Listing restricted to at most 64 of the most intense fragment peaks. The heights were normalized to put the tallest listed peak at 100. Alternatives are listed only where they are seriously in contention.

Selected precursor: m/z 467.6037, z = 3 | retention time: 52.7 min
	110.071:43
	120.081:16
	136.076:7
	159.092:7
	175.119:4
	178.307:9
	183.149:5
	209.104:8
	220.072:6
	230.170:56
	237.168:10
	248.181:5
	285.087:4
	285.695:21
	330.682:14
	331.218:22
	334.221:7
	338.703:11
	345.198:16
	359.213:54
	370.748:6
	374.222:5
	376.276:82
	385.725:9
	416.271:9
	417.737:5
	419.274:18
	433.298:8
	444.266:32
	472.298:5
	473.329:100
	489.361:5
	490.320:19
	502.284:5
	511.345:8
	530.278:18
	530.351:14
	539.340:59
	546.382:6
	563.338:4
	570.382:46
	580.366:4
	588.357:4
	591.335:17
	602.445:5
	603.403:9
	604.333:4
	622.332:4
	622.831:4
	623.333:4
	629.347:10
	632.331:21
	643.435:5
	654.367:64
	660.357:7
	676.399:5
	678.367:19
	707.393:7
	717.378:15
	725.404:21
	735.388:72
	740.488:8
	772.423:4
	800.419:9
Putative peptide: (tmt)-DIVD(-h2o)AHYK(tmt) - high
Modified residues: a TMT 6/10/11-plex tag on the N-terminus, dehydration on D4 and a TMT 6/10/11-plex tag on K8
Chemical formula: C59[13C]8H103N13[15N]2O17
Calculated mass: 1399.7865 Da
Explained intensity: 34%
Neutral mass: 1399.789 Da
Order taken from the database: I2-D4
Fragment annotation:
	110.071:43 <immonium H>
	120.081:16 <?>
	136.076:7 <immonium Y>
	159.092:7 <?>
	175.119:4 <?>
	178.307:9 <?>
	183.149:5 <?>
	209.104:8 <?>
	220.072:6 <?>
	230.170:56 <tag ion>
	237.168:10 <?>
	248.181:5 <?>
	285.087:4 <?>
	285.695:21 <?>
	330.682:14 <?>
	331.218:22 <?>
	334.221:7 <?>
	338.703:11 <y3++>
	345.198:16 <b1>
	359.213:54 <?>
	370.748:6 <?>
	374.222:5 <y4++>
	376.276:82 <y1>
	385.725:9 <?>
	416.271:9 <?>
	417.737:5 <?>
	419.274:18 <?>
	433.298:8 <?>
	444.266:32 <?>
	472.298:5 <?>
	473.329:100 <?>
	489.361:5 <?>
	490.320:19 <?>
	502.284:5 <?>
	511.345:8 <?>
	530.278:18 <?>
	530.351:14 <?>
	539.340:59 <y2>
	546.382:6 <?>
	563.338:4 <?>
	570.382:46 <?>
	580.366:4 <?>
	588.357:4 <?>
	591.335:17 <?>
	602.445:5 <?>
	603.403:9 <?>
	604.333:4 <?>
	622.332:4 <?>
	622.831:4 <?>
	623.333:4 <?>
	629.347:10 <?>
	632.331:21 <?>
	643.435:5 <?>
	654.367:64 <b4>
	660.357:7 <?>
	676.399:5 <y3>
	678.367:19 <?>
	707.393:7 <b5-H2O>
	717.378:15 <?>
	725.404:21 <b5>
	735.388:72 <?>
	740.488:8 <?>
	772.423:4 <?>
	800.419:9 <?>

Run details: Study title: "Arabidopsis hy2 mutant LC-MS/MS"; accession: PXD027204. The sample was sourced from Arabidopsis thaliana. Sample details: strain: Col-4; material: seedlings; genotype: wild type; medium: half-strength Murashige and Skoog, 1% sucrose, agar; fraction: 5. The digest was prepared with trypsin. MS instrument: Orbitrap Fusion Lumos | fragmentation: HCD.